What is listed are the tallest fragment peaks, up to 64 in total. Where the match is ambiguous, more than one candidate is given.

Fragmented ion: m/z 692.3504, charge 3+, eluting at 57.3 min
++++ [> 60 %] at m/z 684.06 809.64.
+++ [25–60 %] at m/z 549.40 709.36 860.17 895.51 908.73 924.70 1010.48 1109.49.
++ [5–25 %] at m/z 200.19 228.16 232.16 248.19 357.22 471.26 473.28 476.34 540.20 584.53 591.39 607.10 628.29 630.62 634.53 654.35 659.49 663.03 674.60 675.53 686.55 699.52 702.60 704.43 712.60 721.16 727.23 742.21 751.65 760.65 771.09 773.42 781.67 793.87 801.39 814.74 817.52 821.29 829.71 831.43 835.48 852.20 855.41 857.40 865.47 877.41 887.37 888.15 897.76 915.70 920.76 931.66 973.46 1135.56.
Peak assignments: y_4 476.34, y_5 591.39, y_6 704.43, y_7 817.52, y_10 1135.56, y_12 2+ 712.60, y_14 2+ 809.64, y_15 2+ 860.17, y_16 2+ 924.70, b_2 228.16, b_3 357.22, a_2 200.19
Plausible peptides:
- NLETPPC[Carbamidomethyl]KNGFLLDGFPR [99%]
Modified residues: carbamidomethylation on C7
Formula: C93H143N25O27S
Monoisotopic mass: 2074.0306 Da
Mass error: -0.6 ppm
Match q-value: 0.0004
Source protein: Adenylate kinase 2, mitochondrial (AK2, A0A6J0U8C5)
Organism: Pogona vitticeps
Order taken from the database: N1-L2, C7-K8, N9-F11, G15-R18

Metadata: The material is from Pogona vitticeps. Protease: trypsin. Analysis was carried out on Orbitrap Fusion Lumos. Fragments were measured at unit resolution, so match them within 0.5 m/z.